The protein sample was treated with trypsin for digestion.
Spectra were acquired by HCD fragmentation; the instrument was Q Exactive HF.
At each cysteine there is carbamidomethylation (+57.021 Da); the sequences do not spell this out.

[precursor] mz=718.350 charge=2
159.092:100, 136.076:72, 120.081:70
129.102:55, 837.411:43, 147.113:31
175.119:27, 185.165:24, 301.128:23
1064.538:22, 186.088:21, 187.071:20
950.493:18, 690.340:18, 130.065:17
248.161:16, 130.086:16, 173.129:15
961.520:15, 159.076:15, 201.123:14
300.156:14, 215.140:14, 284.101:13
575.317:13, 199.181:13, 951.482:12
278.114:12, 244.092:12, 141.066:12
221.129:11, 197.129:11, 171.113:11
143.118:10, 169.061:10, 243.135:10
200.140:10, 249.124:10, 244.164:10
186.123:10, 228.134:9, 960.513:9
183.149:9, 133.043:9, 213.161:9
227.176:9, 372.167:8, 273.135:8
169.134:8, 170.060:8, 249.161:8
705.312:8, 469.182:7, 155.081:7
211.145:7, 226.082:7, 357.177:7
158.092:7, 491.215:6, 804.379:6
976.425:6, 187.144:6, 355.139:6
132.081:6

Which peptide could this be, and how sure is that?
#1 ANWNIFDNNVTK	0.99

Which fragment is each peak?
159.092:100 immonium W, 136.076:72 ?, 120.081:70 immonium F
129.102:55 y1-H2O, 837.411:43 y7, 147.113:31 y1
175.119:27 ?, 185.165:24 ?, 301.128:23 ?
1064.538:22 y9, 186.088:21 b2, 187.071:20 ?
950.493:18 y8, 690.340:18 y6, 130.065:17 ?
248.161:16 y2, 130.086:16 y1-NH3, 173.129:15 ?
961.520:15 ?, 159.076:15 ?, 201.123:14 ?
300.156:14 ?, 215.140:14 ?, 284.101:13 ?
575.317:13 y5, 199.181:13 ?, 951.482:12 ?
278.114:12 ?, 244.092:12 ?, 141.066:12 ?
221.129:11 ?, 197.129:11 ?, 171.113:11 ?
143.118:10 ?, 169.061:10 b2-NH3, 243.135:10 ?
200.140:10 ?, 249.124:10 ?, 244.164:10 ?
186.123:10 ?, 228.134:9 ?, 960.513:9 ?
183.149:9 ?, 133.043:9 ?, 213.161:9 ?
227.176:9 ?, 372.167:8 b3, 273.135:8 ?
169.134:8 ?, 170.060:8 ?, 249.161:8 ?
705.312:8 ?, 469.182:7 b4-NH3, 155.081:7 ?
211.145:7 ?, 226.082:7 ?, 357.177:7 ?
158.092:7 a2, 491.215:6 ?, 804.379:6 ?
976.425:6 ?, 187.144:6 ?, 355.139:6 b3-NH3
132.081:6 ?

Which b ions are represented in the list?
b2 and b3.

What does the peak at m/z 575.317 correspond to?
m/z 575.317 is assigned as y5, that is, the last 5 residues (NNVTK), charge 1+.

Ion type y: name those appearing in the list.
y1, y2, y5, y6, y7, y8 and y9.

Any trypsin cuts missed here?
There are none.